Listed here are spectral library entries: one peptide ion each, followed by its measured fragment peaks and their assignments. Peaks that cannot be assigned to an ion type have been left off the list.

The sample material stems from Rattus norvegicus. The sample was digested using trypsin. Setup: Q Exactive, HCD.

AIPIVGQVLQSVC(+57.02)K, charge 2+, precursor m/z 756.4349
{147.113, 60} [y1]
{157.134, 221} [a2]
{183.149, 999} [IP-CO internal]
{185.128, 77} [b2]
{186.088, 33} [GQ internal]
{211.144, 841} [IP internal]
{282.181, 119} [b3]
{285.155, 110} [VGQ internal]
{289.133, 35} [y2-H2O]
{307.143, 250} [y2]
{310.212, 238} [PIV internal]
{367.233, 47} [PIVG internal]
{395.264, 41} [b4]
{398.239, 33} [IVGQ internal]
{406.211, 51} [y3]
{493.243, 197} [y4]
{495.294, 93} [PIVGQ internal]
{594.361, 109} [PIVGQV internal]
{604.278, 56} [y5-NH3]
{621.302, 133} [y5]
{664.372, 121} [y12++]
{712.395, 34} [y13-NH3++]
{734.385, 262} [y6]
{833.455, 194} [y7]
{944.489, 38} [y8-NH3]
{961.508, 101} [y8]
{1001.509, 45} [y9-NH3]
{1018.533, 678} [y9]
{1100.573, 46} [y10-NH3]
{1117.602, 738} [y10]
{1230.683, 98} [y11]
{1327.734, 193} [y12]
Certainty: firm, 99%

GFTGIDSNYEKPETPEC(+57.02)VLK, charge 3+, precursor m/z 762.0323
{147.113, 158} [y1]
{177.102, 999} [a2]
{205.097, 484} [b2]
{260.197, 88} [y2]
{306.146, 129} [b3]
{317.111, 76} [DSN internal]
{345.155, 224} [b4-H2O]
{363.167, 84} [b4]
{519.296, 86} [y4]
{745.389, 254} [y6]
{846.435, 107} [y7]
{904.921, 114} [y15++]
{905.418, 170} [y15++ 13C]
{989.972, 115} [y17++]
{1040.489, 84} [y18++]
{1072.534, 899} [y9]
{1200.626, 111} [y10]
Certainty: firm, 99%

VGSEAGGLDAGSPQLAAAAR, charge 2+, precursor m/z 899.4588
{157.097, 96} [b2]
{175.119, 202} [y1]
{199.072, 122} [SE-H2O internal]
{217.082, 92} [SE internal]
{226.119, 137} [b3-H2O]
{244.129, 146} [b3]
{246.156, 89} [y2]
{317.191, 94} [y3]
{345.140, 183} [GSEA internal]
{355.160, 94} [b4-H2O]
{373.174, 105} [b4]
{388.230, 221} [y4]
{426.197, 99} [b5-H2O]
{459.267, 218} [y5]
{483.221, 91} [b6-H2O]
{572.352, 100} [y6]
{671.332, 124} [b8]
{797.463, 748} [y8]
{884.493, 227} [y9]
{941.518, 720} [y10]
{1012.554, 605} [y11]
{1127.579, 999} [y12]
{1297.693, 301} [y14]
{1354.710, 752} [y15]
{1425.744, 346} [y16]
Certainty: firm, 99%

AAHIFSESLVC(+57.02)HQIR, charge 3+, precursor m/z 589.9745
{175.119, 517} [y1]
{262.130, 147} [b3-H2O]
{280.140, 866} [b3]
{288.203, 356} [y2]
{393.225, 180} [b4]
{416.262, 216} [y3]
{553.320, 437} [y4]
{713.350, 999} [y5]
{812.423, 574} [y6]
{843.394, 151} [b8]
{938.477, 167} [b9-H2O]
{1012.534, 186} [y8]
Certainty: good, 90%

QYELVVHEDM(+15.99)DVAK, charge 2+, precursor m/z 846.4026
{147.113, 950} [y1]
{218.151, 756} [y2]
{264.135, 859} [a2]
{275.103, 780} [b2-NH3]
{292.131, 374} [b2]
{317.219, 519} [y3]
{403.161, 512} [b3-H2O]
{404.147, 638} [b3-NH3]
{421.175, 831} [b3]
{579.284, 373} [y5]
{837.887, 400} [precursor-NH3++]
{896.415, 618} [y8-CH4SO]
{960.416, 999} [y8]
{1059.478, 779} [y9]
Certainty: firm, 99%

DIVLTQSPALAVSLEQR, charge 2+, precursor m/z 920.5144
{169.097, 208} [PA internal]
{175.120, 174} [y1]
{201.124, 337} [a2]
{212.103, 278} [TQ-H2O internal]
{229.118, 566} [b2]
{230.115, 174} [TQ internal]
{328.187, 578} [b3]
{632.334, 245} [y5]
{731.399, 155} [y6]
{802.446, 177} [y7]
{1083.621, 999} [y10]
{1170.649, 630} [y11]
{1298.703, 308} [y12]
{1399.749, 436} [y13]
{1512.808, 157} [y14]
Certainty: firm, 99%